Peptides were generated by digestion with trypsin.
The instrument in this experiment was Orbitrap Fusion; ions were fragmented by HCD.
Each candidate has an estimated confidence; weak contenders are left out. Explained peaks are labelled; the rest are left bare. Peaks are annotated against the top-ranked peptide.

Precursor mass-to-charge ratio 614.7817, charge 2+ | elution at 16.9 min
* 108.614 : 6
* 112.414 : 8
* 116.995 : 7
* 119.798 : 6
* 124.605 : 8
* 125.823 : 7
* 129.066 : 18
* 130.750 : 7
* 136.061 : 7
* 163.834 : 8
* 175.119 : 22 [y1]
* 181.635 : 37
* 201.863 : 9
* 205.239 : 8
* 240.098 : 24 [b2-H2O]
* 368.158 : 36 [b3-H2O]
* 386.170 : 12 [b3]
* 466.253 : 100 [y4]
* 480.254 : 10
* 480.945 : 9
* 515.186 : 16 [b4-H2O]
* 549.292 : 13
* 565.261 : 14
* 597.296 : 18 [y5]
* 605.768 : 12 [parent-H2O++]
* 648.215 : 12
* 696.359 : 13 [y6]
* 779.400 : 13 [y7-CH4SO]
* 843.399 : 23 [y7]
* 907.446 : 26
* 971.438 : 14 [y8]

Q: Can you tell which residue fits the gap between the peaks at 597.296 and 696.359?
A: With a residue mass of 99.068, valine (V) matches the gap of 99.063.

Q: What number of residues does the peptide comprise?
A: It has 10 residues.

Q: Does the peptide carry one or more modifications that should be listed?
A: Yes. Mods: oxidation on M4.

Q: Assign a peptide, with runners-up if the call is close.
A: EQQM(ox)VMPGHR [high]

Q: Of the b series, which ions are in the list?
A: b3.

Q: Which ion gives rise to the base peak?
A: The peak at m/z 466.253 is the ion y4, which here means the last 4 residues (PGHR), charge 1+.